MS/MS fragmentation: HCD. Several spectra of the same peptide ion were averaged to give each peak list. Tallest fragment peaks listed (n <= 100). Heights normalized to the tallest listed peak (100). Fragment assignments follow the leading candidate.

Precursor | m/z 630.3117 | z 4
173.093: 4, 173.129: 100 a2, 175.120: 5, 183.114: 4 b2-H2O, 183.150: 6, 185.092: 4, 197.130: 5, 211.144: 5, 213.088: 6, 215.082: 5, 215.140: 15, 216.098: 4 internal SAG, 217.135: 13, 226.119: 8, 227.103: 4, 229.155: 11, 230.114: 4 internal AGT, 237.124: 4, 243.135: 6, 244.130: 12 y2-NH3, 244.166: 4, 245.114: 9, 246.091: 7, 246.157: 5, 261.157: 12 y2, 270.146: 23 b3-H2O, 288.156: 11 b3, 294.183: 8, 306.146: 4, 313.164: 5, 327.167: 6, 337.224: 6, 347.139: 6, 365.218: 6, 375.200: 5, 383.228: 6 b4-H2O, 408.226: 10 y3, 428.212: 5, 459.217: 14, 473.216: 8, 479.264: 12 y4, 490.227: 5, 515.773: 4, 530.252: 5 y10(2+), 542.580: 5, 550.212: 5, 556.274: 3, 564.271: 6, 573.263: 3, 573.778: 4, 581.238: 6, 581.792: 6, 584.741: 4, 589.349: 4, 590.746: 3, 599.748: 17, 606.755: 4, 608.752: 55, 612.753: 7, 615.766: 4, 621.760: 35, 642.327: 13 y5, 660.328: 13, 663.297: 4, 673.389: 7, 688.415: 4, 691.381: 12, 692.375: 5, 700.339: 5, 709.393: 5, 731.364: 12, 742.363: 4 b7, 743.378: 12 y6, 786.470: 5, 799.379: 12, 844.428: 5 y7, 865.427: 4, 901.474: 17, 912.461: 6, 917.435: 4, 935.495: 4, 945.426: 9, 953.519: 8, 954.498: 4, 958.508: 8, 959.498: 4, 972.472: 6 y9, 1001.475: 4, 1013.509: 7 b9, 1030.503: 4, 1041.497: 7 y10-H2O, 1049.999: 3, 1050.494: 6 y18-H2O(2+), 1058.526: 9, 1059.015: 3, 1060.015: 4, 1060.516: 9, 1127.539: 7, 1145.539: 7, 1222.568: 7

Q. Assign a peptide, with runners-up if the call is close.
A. SISIPDQ(deam)DRFWLSAGTTYAFNK
P(correct): 95%

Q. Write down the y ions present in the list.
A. y2, y3, y4, y5, y6, y7, y9 and y10.

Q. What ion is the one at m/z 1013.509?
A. m/z 1013.509 represents b9, namely the first 9 residues (SISIPDQDR), charge 1+.

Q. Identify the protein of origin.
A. Long-chain fatty acid transport protein (fadL, P10384), residues 383 to 404.